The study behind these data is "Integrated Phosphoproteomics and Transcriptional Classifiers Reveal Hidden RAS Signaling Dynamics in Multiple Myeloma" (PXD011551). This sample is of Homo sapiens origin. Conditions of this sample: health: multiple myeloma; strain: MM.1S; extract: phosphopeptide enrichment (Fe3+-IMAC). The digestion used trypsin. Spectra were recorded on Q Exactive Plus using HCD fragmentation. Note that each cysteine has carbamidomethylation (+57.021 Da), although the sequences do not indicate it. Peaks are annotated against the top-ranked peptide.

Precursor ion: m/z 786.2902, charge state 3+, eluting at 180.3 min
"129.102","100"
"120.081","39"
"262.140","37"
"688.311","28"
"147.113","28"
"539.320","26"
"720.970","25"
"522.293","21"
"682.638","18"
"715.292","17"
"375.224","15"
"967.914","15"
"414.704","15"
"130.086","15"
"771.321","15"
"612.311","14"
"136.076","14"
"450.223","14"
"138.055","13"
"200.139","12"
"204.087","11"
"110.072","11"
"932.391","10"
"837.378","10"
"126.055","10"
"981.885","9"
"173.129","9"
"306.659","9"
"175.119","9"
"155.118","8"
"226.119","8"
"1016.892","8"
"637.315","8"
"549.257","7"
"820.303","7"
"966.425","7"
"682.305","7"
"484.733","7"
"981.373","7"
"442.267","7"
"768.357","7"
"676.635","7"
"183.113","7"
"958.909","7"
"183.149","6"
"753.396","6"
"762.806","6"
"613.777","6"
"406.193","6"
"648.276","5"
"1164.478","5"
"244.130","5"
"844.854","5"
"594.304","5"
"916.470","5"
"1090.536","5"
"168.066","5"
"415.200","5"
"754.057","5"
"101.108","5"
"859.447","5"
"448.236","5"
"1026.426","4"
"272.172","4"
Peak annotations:
* 147.113 = y1+
* 262.140 = y2+
* 375.224 = y3+
* 522.293 = y4+
* 637.315 = y5+
* 768.357 = y6+
* 200.139 = b2+
* 612.311 = b6+
* 306.659 = b6++
* 129.102 = y1-H2O+
* 130.086 = y1-NH3+
* 244.130 = y2-H2O+
* 837.378 = y7-H3PO4+
* 966.425 = y8-H3PO4+
* 183.113 = b2-NH3+
* 594.304 = b6-H2O+
* 414.704 = b8-H3PO4++
* 450.223 = b9-H3PO4++
* 101.108 = a1+
* 110.072 = Imm-H
* 120.081 = Imm-F
Likeliest peptide: KATSSHFS(+79.97)AS(+79.97)EES(+79.97)MDFLDK - fairly confident
Mods: phosphorylation on S8, phosphorylation on S10 and phosphorylation on S13
Precursor error: +3.3 ppm
Explained intensity: 49%
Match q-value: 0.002
Organism: Homo sapiens
Measured neutral mass: 2355.849 Da
Stretches of unproven order: K1-A2, T3-H6, F7-S13